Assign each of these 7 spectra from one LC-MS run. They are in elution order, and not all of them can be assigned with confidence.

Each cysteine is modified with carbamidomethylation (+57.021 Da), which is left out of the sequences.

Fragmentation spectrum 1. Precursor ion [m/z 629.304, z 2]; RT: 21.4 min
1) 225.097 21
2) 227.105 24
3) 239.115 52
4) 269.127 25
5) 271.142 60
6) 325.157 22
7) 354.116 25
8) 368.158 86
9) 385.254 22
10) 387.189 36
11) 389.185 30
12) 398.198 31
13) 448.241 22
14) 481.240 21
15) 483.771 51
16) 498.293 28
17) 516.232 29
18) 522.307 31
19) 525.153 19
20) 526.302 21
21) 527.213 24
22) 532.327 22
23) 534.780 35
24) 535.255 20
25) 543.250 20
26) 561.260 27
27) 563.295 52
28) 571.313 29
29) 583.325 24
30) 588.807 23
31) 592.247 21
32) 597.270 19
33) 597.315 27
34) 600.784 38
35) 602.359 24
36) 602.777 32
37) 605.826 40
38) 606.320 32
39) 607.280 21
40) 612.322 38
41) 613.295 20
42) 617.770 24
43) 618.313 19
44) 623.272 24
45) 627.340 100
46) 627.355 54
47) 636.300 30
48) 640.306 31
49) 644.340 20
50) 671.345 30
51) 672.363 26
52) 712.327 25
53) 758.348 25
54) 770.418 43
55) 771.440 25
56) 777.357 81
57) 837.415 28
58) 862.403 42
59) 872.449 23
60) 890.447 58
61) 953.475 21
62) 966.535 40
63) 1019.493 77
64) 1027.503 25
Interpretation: THEIHSSYAGR (about even)
Peak labels:
1) 225.097 21 ?
2) 227.105 24 ?
3) 239.115 52 b2
4) 269.127 25 ?
5) 271.142 60 ?
6) 325.157 22 ?
7) 354.116 25 ?
8) 368.158 86 b3
9) 385.254 22 ?
10) 387.189 36 ?
11) 389.185 30 y7(2+)
12) 398.198 31 ?
13) 448.241 22 ?
14) 481.240 21 b4
15) 483.771 51 ?
16) 498.293 28 ?
17) 516.232 29 ?
18) 522.307 31 ?
19) 525.153 19 ?
20) 526.302 21 ?
21) 527.213 24 ?
22) 532.327 22 ?
23) 534.780 35 ?
24) 535.255 20 y5-H2O
25) 543.250 20 ?
26) 561.260 27 ?
27) 563.295 52 ?
28) 571.313 29 ?
29) 583.325 24 ?
30) 588.807 23 ?
31) 592.247 21 ?
32) 597.270 19 ?
33) 597.315 27 ?
34) 600.784 38 ?
35) 602.359 24 ?
36) 602.777 32 ?
37) 605.826 40 ?
38) 606.320 32 ?
39) 607.280 21 ?
40) 612.322 38 ?
41) 613.295 20 ?
42) 617.770 24 ?
43) 618.313 19 ?
44) 623.272 24 y6-NH3
45) 627.340 100 ?
46) 627.355 54 ?
47) 636.300 30 ?
48) 640.306 31 y6
49) 644.340 20 ?
50) 671.345 30 ?
51) 672.363 26 ?
52) 712.327 25 ?
53) 758.348 25 ?
54) 770.418 43 ?
55) 771.440 25 ?
56) 777.357 81 y7
57) 837.415 28 ?
58) 862.403 42 ?
59) 872.449 23 ?
60) 890.447 58 y8
61) 953.475 21 ?
62) 966.535 40 ?
63) 1019.493 77 y9
64) 1027.503 25 ?

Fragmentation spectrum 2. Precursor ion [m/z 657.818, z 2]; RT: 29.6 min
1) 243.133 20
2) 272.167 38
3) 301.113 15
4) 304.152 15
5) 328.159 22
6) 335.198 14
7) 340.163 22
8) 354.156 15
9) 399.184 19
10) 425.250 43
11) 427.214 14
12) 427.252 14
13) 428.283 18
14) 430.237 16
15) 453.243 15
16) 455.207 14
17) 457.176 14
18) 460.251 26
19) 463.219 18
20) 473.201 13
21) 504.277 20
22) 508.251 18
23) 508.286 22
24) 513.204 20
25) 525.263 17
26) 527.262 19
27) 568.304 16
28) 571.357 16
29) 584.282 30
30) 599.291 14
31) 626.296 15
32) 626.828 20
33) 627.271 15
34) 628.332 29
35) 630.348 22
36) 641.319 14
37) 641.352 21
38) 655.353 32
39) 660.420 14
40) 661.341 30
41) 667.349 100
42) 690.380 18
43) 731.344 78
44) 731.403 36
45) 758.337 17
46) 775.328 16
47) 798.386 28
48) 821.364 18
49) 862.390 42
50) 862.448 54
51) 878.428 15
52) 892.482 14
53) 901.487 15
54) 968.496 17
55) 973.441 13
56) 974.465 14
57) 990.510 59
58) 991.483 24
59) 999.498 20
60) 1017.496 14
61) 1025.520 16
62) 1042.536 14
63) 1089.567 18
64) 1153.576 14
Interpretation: PGAGGLMPGM[Oxidation]PGTR (more likely than not)
Peak labels:
1) 243.133 20 ?
2) 272.167 38 ?
3) 301.113 15 ?
4) 304.152 15 ?
5) 328.159 22 ?
6) 335.198 14 ?
7) 340.163 22 b5
8) 354.156 15 ?
9) 399.184 19 ?
10) 425.250 43 a6
11) 427.214 14 ?
12) 427.252 14 ?
13) 428.283 18 ?
14) 430.237 16 y4
15) 453.243 15 b6
16) 455.207 14 ?
17) 457.176 14 ?
18) 460.251 26 ?
19) 463.219 18 ?
20) 473.201 13 ?
21) 504.277 20 ?
22) 508.251 18 ?
23) 508.286 22 ?
24) 513.204 20 ?
25) 525.263 17 ?
26) 527.262 19 ?
27) 568.304 16 ?
28) 571.357 16 ?
29) 584.282 30 b7
30) 599.291 14 ?
31) 626.296 15 ?
32) 626.828 20 ?
33) 627.271 15 ?
34) 628.332 29 ?
35) 630.348 22 ?
36) 641.319 14 ?
37) 641.352 21 ?
38) 655.353 32 ?
39) 660.420 14 ?
40) 661.341 30 ?
41) 667.349 100 y7-CH4SO
42) 690.380 18 ?
43) 731.344 78 y7
44) 731.403 36 ?
45) 758.337 17 ?
46) 775.328 16 ?
47) 798.386 28 y8-CH4SO
48) 821.364 18 ?
49) 862.390 42 y8
50) 862.448 54 ?
51) 878.428 15 ?
52) 892.482 14 ?
53) 901.487 15 ?
54) 968.496 17 y10-CH4SO
55) 973.441 13 ?
56) 974.465 14 ?
57) 990.510 59 ?
58) 991.483 24 ?
59) 999.498 20 ?
60) 1017.496 14 ?
61) 1025.520 16 y11-CH4SO
62) 1042.536 14 ?
63) 1089.567 18 ?
64) 1153.576 14 y13-CH4SO

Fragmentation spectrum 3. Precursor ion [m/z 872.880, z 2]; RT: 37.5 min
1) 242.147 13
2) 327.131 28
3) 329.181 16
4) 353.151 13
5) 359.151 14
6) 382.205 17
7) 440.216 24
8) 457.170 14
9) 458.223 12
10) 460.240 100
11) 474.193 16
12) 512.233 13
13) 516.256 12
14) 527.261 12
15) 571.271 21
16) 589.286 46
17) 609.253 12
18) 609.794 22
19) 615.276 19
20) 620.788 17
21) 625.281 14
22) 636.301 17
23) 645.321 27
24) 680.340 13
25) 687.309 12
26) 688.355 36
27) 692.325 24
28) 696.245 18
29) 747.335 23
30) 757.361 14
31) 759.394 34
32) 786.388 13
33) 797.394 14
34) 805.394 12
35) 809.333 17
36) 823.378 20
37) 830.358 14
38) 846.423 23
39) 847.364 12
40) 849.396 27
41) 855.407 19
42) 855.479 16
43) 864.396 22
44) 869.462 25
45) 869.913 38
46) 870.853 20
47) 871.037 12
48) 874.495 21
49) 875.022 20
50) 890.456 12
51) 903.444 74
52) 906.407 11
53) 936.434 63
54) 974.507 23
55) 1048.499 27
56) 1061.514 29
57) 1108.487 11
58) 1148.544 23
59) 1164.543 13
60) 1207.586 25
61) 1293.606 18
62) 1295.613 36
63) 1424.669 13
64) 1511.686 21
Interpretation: DYN[Deamidated]GSSALSTAESENAK (about even)
Peak labels:
1) 242.147 13 ?
2) 327.131 28 ?
3) 329.181 16 ?
4) 353.151 13 ?
5) 359.151 14 ?
6) 382.205 17 ?
7) 440.216 24 ?
8) 457.170 14 ?
9) 458.223 12 ?
10) 460.240 100 ?
11) 474.193 16 ?
12) 512.233 13 ?
13) 516.256 12 y10-H2O(2+)
14) 527.261 12 ?
15) 571.271 21 ?
16) 589.286 46 ?
17) 609.253 12 ?
18) 609.794 22 ?
19) 615.276 19 ?
20) 620.788 17 ?
21) 625.281 14 ?
22) 636.301 17 ?
23) 645.321 27 ?
24) 680.340 13 ?
25) 687.309 12 ?
26) 688.355 36 ?
27) 692.325 24 ?
28) 696.245 18 b7
29) 747.335 23 ?
30) 757.361 14 ?
31) 759.394 34 ?
32) 786.388 13 ?
33) 797.394 14 ?
34) 805.394 12 ?
35) 809.333 17 b8
36) 823.378 20 ?
37) 830.358 14 ?
38) 846.423 23 ?
39) 847.364 12 ?
40) 849.396 27 y8
41) 855.407 19 ?
42) 855.479 16 ?
43) 864.396 22 ?
44) 869.462 25 ?
45) 869.913 38 ?
46) 870.853 20 ?
47) 871.037 12 ?
48) 874.495 21 ?
49) 875.022 20 ?
50) 890.456 12 ?
51) 903.444 74 ?
52) 906.407 11 ?
53) 936.434 63 y9
54) 974.507 23 ?
55) 1048.499 27 ?
56) 1061.514 29 ?
57) 1108.487 11 ?
58) 1148.544 23 ?
59) 1164.543 13 ?
60) 1207.586 25 y12
61) 1293.606 18 ?
62) 1295.613 36 ?
63) 1424.669 13 ?
64) 1511.686 21 ?

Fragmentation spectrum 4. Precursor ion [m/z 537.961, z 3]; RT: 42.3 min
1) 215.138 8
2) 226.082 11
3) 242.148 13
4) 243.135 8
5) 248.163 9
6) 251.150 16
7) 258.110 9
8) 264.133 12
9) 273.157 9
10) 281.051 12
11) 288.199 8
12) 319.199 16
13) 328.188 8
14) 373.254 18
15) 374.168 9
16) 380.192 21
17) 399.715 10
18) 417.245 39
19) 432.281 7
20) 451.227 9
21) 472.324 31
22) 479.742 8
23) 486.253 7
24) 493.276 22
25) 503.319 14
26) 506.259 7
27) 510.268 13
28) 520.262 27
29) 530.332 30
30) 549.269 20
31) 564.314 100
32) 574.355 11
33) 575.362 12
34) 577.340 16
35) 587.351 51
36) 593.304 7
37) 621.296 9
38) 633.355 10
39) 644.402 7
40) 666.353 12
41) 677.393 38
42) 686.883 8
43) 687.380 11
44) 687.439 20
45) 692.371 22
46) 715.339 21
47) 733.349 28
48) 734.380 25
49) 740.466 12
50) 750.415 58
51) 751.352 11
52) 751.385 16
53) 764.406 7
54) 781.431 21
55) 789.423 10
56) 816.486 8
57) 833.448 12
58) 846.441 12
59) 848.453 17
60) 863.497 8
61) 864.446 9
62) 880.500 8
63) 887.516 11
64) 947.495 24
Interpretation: LHELAQNQLFELR isolated at M+1 (almost certain)
PTMs: none
Peak labels:
1) 215.138 8 ?
2) 226.082 11 ?
3) 242.148 13 ?
4) 243.135 8 ?
5) 248.163 9 ?
6) 251.150 16 b2
7) 258.110 9 ?
8) 264.133 12 ?
9) 273.157 9 ?
10) 281.051 12 ?
11) 288.199 8 y2
12) 319.199 16 ?
13) 328.188 8 ?
14) 373.254 18 ?
15) 374.168 9 ?
16) 380.192 21 b3
17) 399.715 10 ?
18) 417.245 39 y3
19) 432.281 7 ?
20) 451.227 9 internal-HELA
21) 472.324 31 ?
22) 479.742 8 ?
23) 486.253 7 ?
24) 493.276 22 b4
25) 503.319 14 ?
26) 506.259 7 ?
27) 510.268 13 ?
28) 520.262 27 ?
29) 530.332 30 ?
30) 549.269 20 ?
31) 564.314 100 b5
32) 574.355 11 ?
33) 575.362 12 ?
34) 577.340 16 ?
35) 587.351 51 ?
36) 593.304 7 ?
37) 621.296 9 ?
38) 633.355 10 ?
39) 644.402 7 ?
40) 666.353 12 ?
41) 677.393 38 y5
42) 686.883 8 ?
43) 687.380 11 ?
44) 687.439 20 ?
45) 692.371 22 b6
46) 715.339 21 ?
47) 733.349 28 ?
48) 734.380 25 ?
49) 740.466 12 ?
50) 750.415 58 ?
51) 751.352 11 ?
52) 751.385 16 ?
53) 764.406 7 ?
54) 781.431 21 ?
55) 789.423 10 ?
56) 816.486 8 ?
57) 833.448 12 ?
58) 846.441 12 ?
59) 848.453 17 ?
60) 863.497 8 ?
61) 864.446 9 ?
62) 880.500 8 ?
63) 887.516 11 ?
64) 947.495 24 ?

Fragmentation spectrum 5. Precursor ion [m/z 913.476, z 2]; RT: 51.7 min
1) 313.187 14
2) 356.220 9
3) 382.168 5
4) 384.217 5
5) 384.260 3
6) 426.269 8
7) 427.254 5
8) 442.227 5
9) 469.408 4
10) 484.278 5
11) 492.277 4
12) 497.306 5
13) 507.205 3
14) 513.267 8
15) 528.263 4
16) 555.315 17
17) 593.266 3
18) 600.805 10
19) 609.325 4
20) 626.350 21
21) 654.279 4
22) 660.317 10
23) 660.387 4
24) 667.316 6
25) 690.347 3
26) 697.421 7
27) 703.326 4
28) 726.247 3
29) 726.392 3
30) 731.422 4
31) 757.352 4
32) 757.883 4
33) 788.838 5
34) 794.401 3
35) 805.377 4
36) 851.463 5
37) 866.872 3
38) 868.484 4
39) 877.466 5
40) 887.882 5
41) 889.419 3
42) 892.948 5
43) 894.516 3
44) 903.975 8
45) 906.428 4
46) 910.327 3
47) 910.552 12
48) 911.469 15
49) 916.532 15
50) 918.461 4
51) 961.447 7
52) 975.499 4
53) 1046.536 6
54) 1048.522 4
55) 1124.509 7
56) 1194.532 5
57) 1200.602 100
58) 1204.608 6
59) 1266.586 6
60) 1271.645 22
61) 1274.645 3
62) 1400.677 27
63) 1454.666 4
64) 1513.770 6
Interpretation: AQLLEAPQEDAQMIIR (highly likely)
PTMs: none
Peak labels:
1) 313.187 14 b3
2) 356.220 9 internal-LLE
3) 382.168 5 ?
4) 384.217 5 ?
5) 384.260 3 y3-NH3
6) 426.269 8 b4
7) 427.254 5 internal-LLEA
8) 442.227 5 ?
9) 469.408 4 ?
10) 484.278 5 internal-QLLE
11) 492.277 4 ?
12) 497.306 5 ?
13) 507.205 3 ?
14) 513.267 8 ?
15) 528.263 4 ?
16) 555.315 17 b5
17) 593.266 3 ?
18) 600.805 10 y10(2+)
19) 609.325 4 b6-NH3
20) 626.350 21 b6
21) 654.279 4 ?
22) 660.317 10 ?
23) 660.387 4 y5
24) 667.316 6 ?
25) 690.347 3 ?
26) 697.421 7 ?
27) 703.326 4 ?
28) 726.247 3 ?
29) 726.392 3 ?
30) 731.422 4 y6
31) 757.352 4 ?
32) 757.883 4 ?
33) 788.838 5 ?
34) 794.401 3 ?
35) 805.377 4 ?
36) 851.463 5 b8
37) 866.872 3 ?
38) 868.484 4 ?
39) 877.466 5 ?
40) 887.882 5 ?
41) 889.419 3 ?
42) 892.948 5 ?
43) 894.516 3 ?
44) 903.975 8 ?
45) 906.428 4 ?
46) 910.327 3 ?
47) 910.552 12 ?
48) 911.469 15 ?
49) 916.532 15 ?
50) 918.461 4 ?
51) 961.447 7 ?
52) 975.499 4 y8
53) 1046.536 6 ?
54) 1048.522 4 ?
55) 1124.509 7 ?
56) 1194.532 5 ?
57) 1200.602 100 y10
58) 1204.608 6 ?
59) 1266.586 6 ?
60) 1271.645 22 y11
61) 1274.645 3 ?
62) 1400.677 27 y12
63) 1454.666 4 ?
64) 1513.770 6 y13

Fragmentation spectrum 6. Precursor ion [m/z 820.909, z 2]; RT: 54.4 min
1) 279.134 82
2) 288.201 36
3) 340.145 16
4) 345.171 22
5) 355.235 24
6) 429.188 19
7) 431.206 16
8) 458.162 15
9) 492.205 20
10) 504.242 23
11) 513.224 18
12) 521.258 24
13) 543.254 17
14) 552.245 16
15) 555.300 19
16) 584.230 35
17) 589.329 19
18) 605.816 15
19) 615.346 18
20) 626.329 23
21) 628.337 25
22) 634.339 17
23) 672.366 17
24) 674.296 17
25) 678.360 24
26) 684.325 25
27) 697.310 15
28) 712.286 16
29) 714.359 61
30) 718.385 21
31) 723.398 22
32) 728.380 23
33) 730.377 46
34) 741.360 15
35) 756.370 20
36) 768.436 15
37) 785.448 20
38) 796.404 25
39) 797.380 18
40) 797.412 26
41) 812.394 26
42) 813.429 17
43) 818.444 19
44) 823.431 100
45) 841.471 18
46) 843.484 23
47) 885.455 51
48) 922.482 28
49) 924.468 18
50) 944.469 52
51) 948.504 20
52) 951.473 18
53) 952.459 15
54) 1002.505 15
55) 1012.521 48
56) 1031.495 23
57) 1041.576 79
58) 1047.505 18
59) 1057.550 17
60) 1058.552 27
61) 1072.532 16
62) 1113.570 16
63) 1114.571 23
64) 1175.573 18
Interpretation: none found

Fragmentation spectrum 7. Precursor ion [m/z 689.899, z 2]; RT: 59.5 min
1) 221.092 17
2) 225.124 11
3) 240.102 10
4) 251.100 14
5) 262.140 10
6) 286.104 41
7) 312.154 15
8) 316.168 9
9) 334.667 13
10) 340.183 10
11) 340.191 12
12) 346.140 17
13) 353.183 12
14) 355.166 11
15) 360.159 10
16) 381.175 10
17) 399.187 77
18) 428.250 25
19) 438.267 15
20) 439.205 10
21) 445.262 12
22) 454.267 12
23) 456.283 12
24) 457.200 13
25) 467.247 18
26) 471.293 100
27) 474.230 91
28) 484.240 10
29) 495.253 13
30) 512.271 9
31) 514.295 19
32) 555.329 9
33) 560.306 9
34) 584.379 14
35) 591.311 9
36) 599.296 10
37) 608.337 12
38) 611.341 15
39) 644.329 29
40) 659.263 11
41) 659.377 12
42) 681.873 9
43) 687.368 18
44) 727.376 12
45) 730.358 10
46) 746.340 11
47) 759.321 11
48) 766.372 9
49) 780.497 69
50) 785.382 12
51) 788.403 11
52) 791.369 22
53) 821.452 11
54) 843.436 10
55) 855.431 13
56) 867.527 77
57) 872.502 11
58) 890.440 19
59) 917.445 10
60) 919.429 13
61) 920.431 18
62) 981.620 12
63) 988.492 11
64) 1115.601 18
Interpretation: [Acetyl]-ENLISPVLPQVK (highly likely)
PTMs: acetylation on the N-terminus
Peak labels:
1) 221.092 17 ?
2) 225.124 11 ?
3) 240.102 10 ?
4) 251.100 14 ?
5) 262.140 10 ?
6) 286.104 41 b2
7) 312.154 15 ?
8) 316.168 9 ?
9) 334.667 13 ?
10) 340.183 10 ?
11) 340.191 12 ?
12) 346.140 17 ?
13) 353.183 12 ?
14) 355.166 11 ?
15) 360.159 10 ?
16) 381.175 10 b3-H2O
17) 399.187 77 b3
18) 428.250 25 internal-NLIS
19) 438.267 15 ?
20) 439.205 10 ?
21) 445.262 12 ?
22) 454.267 12 y4-NH3
23) 456.283 12 ?
24) 457.200 13 ?
25) 467.247 18 ?
26) 471.293 100 y4
27) 474.230 91 ?
28) 484.240 10 ?
29) 495.253 13 ?
30) 512.271 9 b4
31) 514.295 19 ?
32) 555.329 9 ?
33) 560.306 9 ?
34) 584.379 14 y5
35) 591.311 9 ?
36) 599.296 10 b5
37) 608.337 12 ?
38) 611.341 15 ?
39) 644.329 29 ?
40) 659.263 11 ?
41) 659.377 12 ?
42) 681.873 9 ?
43) 687.368 18 ?
44) 727.376 12 ?
45) 730.358 10 ?
46) 746.340 11 ?
47) 759.321 11 ?
48) 766.372 9 ?
49) 780.497 69 y7
50) 785.382 12 ?
51) 788.403 11 ?
52) 791.369 22 ?
53) 821.452 11 ?
54) 843.436 10 ?
55) 855.431 13 ?
56) 867.527 77 y8
57) 872.502 11 ?
58) 890.440 19 ?
59) 917.445 10 ?
60) 919.429 13 ?
61) 920.431 18 ?
62) 981.620 12 ?
63) 988.492 11 ?
64) 1115.601 18 b10-H2O

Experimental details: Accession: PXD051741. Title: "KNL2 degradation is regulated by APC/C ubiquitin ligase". Taxon: Arabidopsis thaliana. The sample: extract: IgG bead affinity purification, in-gel tryptic digest. Digestion of the proteins employed trypsin. MS used: maXis.